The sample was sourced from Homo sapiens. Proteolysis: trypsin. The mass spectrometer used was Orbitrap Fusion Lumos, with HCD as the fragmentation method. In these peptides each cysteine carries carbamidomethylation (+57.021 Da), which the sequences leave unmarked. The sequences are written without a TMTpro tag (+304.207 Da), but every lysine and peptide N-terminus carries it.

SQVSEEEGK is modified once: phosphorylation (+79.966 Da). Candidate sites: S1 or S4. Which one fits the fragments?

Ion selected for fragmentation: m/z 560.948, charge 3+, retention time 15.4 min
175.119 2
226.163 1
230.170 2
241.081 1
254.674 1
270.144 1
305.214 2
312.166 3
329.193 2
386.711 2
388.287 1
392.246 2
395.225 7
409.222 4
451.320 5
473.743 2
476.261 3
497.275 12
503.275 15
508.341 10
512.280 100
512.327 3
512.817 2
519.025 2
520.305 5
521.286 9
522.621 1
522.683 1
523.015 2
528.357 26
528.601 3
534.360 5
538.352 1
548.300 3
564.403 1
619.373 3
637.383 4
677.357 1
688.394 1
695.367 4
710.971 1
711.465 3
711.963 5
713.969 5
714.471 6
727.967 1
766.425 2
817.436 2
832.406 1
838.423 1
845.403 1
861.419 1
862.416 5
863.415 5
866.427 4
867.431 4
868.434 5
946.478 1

b1 at 392.246 and b2 at 520.305 can be matched with the modification on S4, but not with it on S1. S4 carries the modification: SQVS(ph)EEEGK.

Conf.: firm
Explained peaks: 503.275 (b2-NH3), 508.341 (y2), 451.320 (y1), 520.305 (b2), 637.383 (y3), 619.373 (b3), 305.214 (whole tag), 392.246 (b1), 817.436 (b5-H3PO4), 766.425 (y4), 688.394 (b4-H3PO4), 946.478 (b6-H3PO4), 226.163 (y1++), 254.674 (y2++)